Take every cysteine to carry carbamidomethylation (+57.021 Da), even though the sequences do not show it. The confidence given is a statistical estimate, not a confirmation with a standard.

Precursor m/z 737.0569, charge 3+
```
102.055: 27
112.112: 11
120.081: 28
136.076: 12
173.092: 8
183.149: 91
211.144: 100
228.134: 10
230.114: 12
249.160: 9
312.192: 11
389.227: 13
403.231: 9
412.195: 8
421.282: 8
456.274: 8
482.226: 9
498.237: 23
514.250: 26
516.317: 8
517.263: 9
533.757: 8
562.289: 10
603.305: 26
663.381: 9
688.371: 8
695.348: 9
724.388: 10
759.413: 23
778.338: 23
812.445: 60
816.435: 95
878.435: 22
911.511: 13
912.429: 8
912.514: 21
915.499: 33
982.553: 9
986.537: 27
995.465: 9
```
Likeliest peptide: [Gln->pyro-Glu]-QVRALTDRYHAVGDQLDLR (90%)
Modifications: cyclisation to pyroglutamate on the N-terminus
Elemental formula: C95H153N31O30
Share of listed intensity explained: 29%
Backbone bonds with an ion: 7 of 18
Protein: Envoplakin (EVPL, Q92817)
Residues: 723-741
Fragment ions:
* 136.076 = Y immonium
* 403.231 = y3
* 516.317 = y4
* 562.289 = y10++
* 603.305 = b10-H2O++
* 688.371 = b12-H2O++
* 759.413 = y6
* 816.435 = y7
* 915.499 = y8
* 986.537 = y9

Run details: Sample species: Homo sapiens. Sample conditions: strain: Kit225; material: T-cells; silac mix: unstimulated (light), IL-2 5 min (medium), IL-15 5 min (heavy); method: triple SILAC, Q Exactive; extract: phosphotyrosine immunoprecipitation. Proteins were digested with trypsin. MS2 fragmentation method: HCD.